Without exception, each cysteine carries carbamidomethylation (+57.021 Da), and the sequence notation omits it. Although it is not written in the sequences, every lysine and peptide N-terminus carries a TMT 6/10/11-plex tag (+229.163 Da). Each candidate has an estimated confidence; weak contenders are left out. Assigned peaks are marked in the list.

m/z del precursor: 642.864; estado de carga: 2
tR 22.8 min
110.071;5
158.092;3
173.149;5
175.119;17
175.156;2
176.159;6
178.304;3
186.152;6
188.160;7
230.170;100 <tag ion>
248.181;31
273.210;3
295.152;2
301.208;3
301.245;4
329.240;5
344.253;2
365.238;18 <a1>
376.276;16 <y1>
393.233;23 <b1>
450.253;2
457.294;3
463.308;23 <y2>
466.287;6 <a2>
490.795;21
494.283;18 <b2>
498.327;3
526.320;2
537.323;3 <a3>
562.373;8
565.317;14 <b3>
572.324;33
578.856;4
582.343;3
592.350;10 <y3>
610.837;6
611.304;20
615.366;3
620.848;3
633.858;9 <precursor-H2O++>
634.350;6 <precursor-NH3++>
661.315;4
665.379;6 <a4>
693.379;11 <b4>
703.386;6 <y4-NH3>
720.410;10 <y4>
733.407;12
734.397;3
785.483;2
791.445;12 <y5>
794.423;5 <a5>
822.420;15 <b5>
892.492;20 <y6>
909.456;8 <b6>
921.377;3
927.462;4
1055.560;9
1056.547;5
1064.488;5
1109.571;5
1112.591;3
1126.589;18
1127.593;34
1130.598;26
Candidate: YTAQESK
Reliability: 0.99
Chemical formula: C51[13C]8H95N11[15N]2O18; Calculated mass: 1283.7127 Da; Backbone bonds with an ion: 6 of 6; Residues whose order the peaks leave open: none

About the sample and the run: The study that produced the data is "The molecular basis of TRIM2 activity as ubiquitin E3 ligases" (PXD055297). Species listed for the study: Homo sapiens and Mus musculus. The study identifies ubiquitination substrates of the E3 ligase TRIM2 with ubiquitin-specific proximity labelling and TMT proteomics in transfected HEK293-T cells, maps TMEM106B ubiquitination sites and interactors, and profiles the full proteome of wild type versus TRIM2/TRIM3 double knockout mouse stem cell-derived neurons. Lysis, reduction/alkylation, SP3 trypsin digestion, TMT isobaric labelling, pooling, offline high pH reversed-phase fractionation; nanoLC C18 with DDA on Orbitrap Fusion Lumos, positive mode. Sample details: method: TMT isobaric labelling, high pH reversed-phase fractionation, nanoLC-MS/MS DDA; fraction: fraction 10. Cleaved with trypsin. Ions fragmented via HCD.